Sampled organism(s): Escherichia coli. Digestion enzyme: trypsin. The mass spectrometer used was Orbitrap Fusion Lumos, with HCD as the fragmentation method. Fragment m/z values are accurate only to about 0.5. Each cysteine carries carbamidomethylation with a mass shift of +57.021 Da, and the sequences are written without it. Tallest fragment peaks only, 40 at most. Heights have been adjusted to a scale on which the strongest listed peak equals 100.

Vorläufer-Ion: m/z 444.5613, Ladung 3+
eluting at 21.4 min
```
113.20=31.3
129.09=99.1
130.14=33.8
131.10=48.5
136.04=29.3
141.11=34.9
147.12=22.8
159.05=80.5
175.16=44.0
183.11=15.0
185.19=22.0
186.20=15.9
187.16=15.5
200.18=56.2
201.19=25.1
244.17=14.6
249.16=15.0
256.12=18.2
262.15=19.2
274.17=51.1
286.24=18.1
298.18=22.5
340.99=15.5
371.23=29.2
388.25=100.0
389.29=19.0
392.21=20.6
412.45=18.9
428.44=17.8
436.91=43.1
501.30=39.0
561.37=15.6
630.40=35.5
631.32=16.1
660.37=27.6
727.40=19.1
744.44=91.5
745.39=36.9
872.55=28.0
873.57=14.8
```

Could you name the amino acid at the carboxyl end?
R, that is, arginine.

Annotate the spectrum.
- 388.25: y3+
- 744.44: y6+
- 274.17: b3+ or y2+
- 131.10: a2+
- 175.16: y1+
- 436.91: y7++
- 501.30: y4+
- 745.39: y6+ isotope
- 630.40: y5+
- 141.11: b2-H2O+
- 371.23: y3-NH3+
- 872.55: y7+
- 392.21: y9+++
- 727.40: y6-NH3+
- 389.29: y3+ isotope
- 256.12: b3-H2O+ or y2-H2O+
- 631.32: y5+ isotope
- 873.57: y7+ isotope

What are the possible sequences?
GTDWKNEINVR, 0.99